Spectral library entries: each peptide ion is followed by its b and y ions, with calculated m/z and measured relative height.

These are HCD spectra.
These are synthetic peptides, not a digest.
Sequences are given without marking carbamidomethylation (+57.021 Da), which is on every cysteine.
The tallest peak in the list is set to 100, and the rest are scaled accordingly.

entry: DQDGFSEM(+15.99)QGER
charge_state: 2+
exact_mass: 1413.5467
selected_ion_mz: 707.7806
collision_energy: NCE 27
MZ: [244.093,359.120,361.183,416.141,489.242,586.238,636.277,765.320,852.352,999.420,1056.442,1171.468]
I: [55,32,23,13,15,18,20,21,100,29,46,78]
annotation: ["b2","b3","y3","b4","y4","y10^2","y5","y6","y7","y8","y9","y10"]

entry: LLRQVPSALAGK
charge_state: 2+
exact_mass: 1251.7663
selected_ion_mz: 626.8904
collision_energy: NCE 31
MZ: [147.113,204.134,227.175,275.171,383.277,388.255,433.266,459.293,511.335,610.404,643.377,742.446,794.488,865.525,978.609,1049.647,1106.668]
I: [62,100,6,71,7,26,32,7,7,44,37,7,9,90,66,97,37]
annotation: ["y1","y2","b2","y3","b3","y4","b8^2","y5","b4","b5","y7","y8","b7","b8","b9","b10","b11"]

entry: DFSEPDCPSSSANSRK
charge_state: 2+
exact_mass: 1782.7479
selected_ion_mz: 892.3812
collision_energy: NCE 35
MZ: [263.103,350.135,390.246,467.241,504.289,547.256,575.326,604.770,653.296,662.358,749.390,761.334,834.868,836.422,933.475,1093.505,1208.532,1305.585]
I: [38,24,4,9,5,36,11,5,63,14,16,5,4,13,100,42,11,53]
annotation: ["b2","b3","y3","y9^2","y4","y10^2","y5","y11^2","y12^2","y6","y7","y14^2","y15^2","y8","y9","y10","y11","y12"]

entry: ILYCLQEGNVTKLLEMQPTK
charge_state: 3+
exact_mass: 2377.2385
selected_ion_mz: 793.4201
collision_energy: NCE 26
MZ: [147.113,227.175,248.160,345.213,390.239,473.272,544.313,550.269,594.836,604.312,644.371,663.353,701.392,710.369,729.903,733.355,791.412,794.424,846.439,858.453,914.995,920.455,959.523,995.011,1076.542,1087.618,1133.084,1188.666,1190.587,1458.798]
I: [1,48,1,17,8,1,3,5,1,7,1,3,2,3,11,10,2,81,9,29,40,3,7,52,100,2,12,2,1,1]
annotation: ["y1","b2","y2","y3","b3","y4","y9^2","b4","y10^2","y5","y11^2","b5","y12^2","b12^2","y13^2","y6","b6","y14^2","y7","y15^2","y16^2","b7","y8","y17^2","y18^2","y9","y19^2","y10","b10","y13"]

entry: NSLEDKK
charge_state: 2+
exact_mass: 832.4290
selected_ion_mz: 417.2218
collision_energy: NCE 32
MZ: [147.113,202.082,275.208,315.166,316.684,360.200,390.235,519.277,559.236,632.361,719.393]
I: [42,51,100,18,6,28,38,75,2,91,77]
annotation: ["y1","b2","y2","b3","y5^2","y6^2","y3","y4","b5","y5","y6"]

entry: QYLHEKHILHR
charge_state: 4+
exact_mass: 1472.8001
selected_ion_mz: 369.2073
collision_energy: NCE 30
MZ: [156.593,175.119,213.135,225.806,267.141,269.677,312.178,338.206,357.205,394.900,402.254,425.262,433.903,449.254,466.775,535.304,538.346,591.846,671.315,675.405,803.500,932.542]
I: [7,56,5,3,1,10,73,27,51,18,6,100,1,6,13,33,49,4,5,18,9,4]
annotation: ["y2^2","y1","y3^2","y5^3","b6^3","y4^2","y2","y5^2","y8^3","y9^3","y6^2","y3","b10^3","y10^3","y7^2","y8^2","y4","y9^2","b5","y5","y6","y7"]